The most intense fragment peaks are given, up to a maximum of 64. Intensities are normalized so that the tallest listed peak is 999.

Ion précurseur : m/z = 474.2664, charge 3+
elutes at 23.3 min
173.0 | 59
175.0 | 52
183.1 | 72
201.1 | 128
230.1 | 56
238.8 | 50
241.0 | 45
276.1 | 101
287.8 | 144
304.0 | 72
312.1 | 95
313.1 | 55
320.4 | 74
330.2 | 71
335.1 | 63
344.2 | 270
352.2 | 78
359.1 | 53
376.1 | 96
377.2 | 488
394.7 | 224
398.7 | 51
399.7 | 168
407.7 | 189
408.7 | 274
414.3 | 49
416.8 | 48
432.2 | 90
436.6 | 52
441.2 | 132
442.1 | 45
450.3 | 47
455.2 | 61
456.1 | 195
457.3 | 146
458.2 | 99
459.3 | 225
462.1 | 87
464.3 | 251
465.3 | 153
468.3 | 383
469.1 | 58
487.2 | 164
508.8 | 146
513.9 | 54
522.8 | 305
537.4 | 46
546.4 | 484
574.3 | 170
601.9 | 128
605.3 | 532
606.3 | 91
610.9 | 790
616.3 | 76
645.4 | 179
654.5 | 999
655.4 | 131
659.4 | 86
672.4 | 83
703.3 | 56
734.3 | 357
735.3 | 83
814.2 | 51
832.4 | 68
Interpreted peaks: y1+ +R = 175.0 | y2+ +T = 276.1 | y3+ +T = 377.2 | y5+ +EV = 605.3 | y6+ +E = 734.3 | y7++ +K[+229.1629] = 546.4 | y8++ +E = 610.9 | y8+++ = 407.7 | y9++ +S = 654.5 | b2+ +IS = 201.1 | b3+ +E = 330.2 | b4++ +K[+229.1629] = 344.2 | b5++ +E = 408.7 | b7++ +EV = 522.8 | y4-NH3+ = 459.3 | y9-H2O++ = 645.4 | b2-H2O+ = 183.1 | b3-H2O+ = 312.1 | b5-H2O++ = 399.7 | b6-H2O++ = 464.3 | a4+ = 659.4 | p-H2O+++ = 468.3 | y5+ 13C = 606.3 | y6+ 13C = 735.3
Putative peptide: ISEK[+229.1629]EEVTTR
Estimated probability: 99%
PTMs: a TMT 6/10/11-plex tag on K4
Chemical formula: C57[13C]4H106N15[15N]O22
Mass error: +0.1 ppm
Share of listed intensity explained: 65%
From protein: Lamin-B2 (LMNB2, Q03252)
Protein's organism: Homo sapiens
Measured neutral mass: 1419.777 Da
Residues the ladder does not order: E6-V7

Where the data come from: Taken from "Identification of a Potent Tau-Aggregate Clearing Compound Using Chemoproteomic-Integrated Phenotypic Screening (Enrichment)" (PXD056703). Sample origin: Homo sapiens. Experimental condition: strain: SH-SY5Y; material: cell lysate; extract: streptavidin enrichment of probe-labelled proteins. Proteins were subjected to digestion with trypsin. How were the spectra acquired? On Orbitrap Fusion Lumos, using CID. Fragment tolerance: 0.5 m/z.